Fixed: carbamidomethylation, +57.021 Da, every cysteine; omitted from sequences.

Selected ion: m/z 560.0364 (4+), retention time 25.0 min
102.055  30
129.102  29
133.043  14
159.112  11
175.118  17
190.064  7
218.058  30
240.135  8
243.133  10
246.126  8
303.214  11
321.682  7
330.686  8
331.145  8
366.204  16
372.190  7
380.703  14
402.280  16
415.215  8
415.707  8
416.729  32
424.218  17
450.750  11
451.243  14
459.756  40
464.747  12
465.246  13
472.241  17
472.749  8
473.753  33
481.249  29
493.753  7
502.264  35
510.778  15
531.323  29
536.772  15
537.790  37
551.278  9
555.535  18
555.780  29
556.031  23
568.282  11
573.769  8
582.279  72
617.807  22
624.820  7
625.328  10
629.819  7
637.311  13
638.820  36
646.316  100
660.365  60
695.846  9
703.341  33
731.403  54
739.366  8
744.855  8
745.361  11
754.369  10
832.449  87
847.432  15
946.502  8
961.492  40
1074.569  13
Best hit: KKKMEDSVGCLETAEEVKR
How sure: 99%
Formula: C92H161N27O33S2; Calculated monoisotopic mass: 2236.1192 Da; Intensity explained: 87%; Protein's organism: Homo sapiens; Observed mass: 2236.116 Da
Fragment matches: y11++ 646.316, y7 832.449, b10++ 582.279, y5 660.365, y6 731.403, y8 961.492, y9++ 537.790, b11++ 638.820, b9++ 502.264, b12++ 703.341, b8++ 473.753, y7++ 416.729, immonium E 102.055, GC internal 218.058, y8++ 481.249, b2++ 129.102, y4 531.323, p-NH3++++ 555.780, p-NH3++++ isotope 556.031, y10++ 617.807, p-H2O++++ 555.535, y8-H2O++ 472.241, y1 175.118, b7++ 424.218, y6++ 366.204, y3 402.280, b7 847.432, b6++ 380.703, immonium C(cam) 133.043, y9 1074.569, b8-H2O++ isotope 465.246, y11-H2O++ 637.311, b8-H2O++ 464.747, b13-H2O++ isotope 745.361, y2 303.214, LE internal 243.133, y12++ 695.846, b7-NH3++ 415.707, y13++ 739.366, b13-H2O++ 744.855, GCL internal 331.145, b8 946.502, y5++ 330.686, b10-NH3++ 573.769, b7-H2O++ 415.215, b9-NH3++ 493.753, b6-NH3++ 372.190, y5-H2O++ 321.682, b11-H2O++ 629.819, GC-CO internal 190.064

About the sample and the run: The sample was taken from Homo sapiens. Fragmentation mode: HCD.